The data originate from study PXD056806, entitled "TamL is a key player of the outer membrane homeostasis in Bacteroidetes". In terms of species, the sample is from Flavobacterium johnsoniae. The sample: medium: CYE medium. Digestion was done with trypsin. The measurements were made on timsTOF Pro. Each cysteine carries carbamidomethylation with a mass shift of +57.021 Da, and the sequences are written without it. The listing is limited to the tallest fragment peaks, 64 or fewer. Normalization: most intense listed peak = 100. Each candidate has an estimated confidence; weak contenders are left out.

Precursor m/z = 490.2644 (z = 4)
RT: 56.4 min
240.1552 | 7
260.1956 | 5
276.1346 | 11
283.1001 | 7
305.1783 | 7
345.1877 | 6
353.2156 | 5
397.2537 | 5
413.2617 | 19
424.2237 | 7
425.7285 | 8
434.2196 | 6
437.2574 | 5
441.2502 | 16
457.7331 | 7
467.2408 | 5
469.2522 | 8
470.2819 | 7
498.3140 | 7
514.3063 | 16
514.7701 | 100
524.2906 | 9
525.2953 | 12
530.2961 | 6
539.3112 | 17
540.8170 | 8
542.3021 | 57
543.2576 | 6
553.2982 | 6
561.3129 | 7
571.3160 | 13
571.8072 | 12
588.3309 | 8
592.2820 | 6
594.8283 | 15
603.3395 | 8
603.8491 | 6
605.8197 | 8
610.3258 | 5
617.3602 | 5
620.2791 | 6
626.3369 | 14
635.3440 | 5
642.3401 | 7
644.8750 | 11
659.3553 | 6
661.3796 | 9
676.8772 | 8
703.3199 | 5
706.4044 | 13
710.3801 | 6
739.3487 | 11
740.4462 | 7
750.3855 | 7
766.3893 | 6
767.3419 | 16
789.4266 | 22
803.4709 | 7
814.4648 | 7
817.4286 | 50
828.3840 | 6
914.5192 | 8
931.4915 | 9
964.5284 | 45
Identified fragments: y7+ at 931.4915 | y8++ at 514.7701 | y9++ at 571.3160 | y10++ at 635.3440 | b5+ at 441.2502 | b6+ at 542.3021 | b7++ at 345.1877 | b8+ at 817.4286 | y4-H2O+ at 525.2953 | y7-NH3++ at 457.7331 | y8-CH4SO+ at 964.5284 | y9-CH4SO++ at 539.3112 | y10-CH4SO++ at 603.3395 | y10-H2O++ at 626.3369 | y12-H2O++ at 750.3855 | b5-NH3+ at 424.2237 | b6-H2O+ at 524.2906 | a5+ at 413.2617 | a6+ at 514.3063 | internal-FQ at 276.1346 | internal-PM[Oxidation]QIR at 642.3401
Interpretation: RVGGATFQIPM[Oxidation]QIRPDR
How sure: 90%
Modified residues: oxidation on M11 | Calculated mass: 1957.0316 Da | Precursor mass error: -1.6 ppm | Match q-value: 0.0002 | Source protein: Small ribosomal subunit protein uS7 (rpsG, A5FMY4) | Location: 81-97 | Precursor neutral mass: 1957.028 Da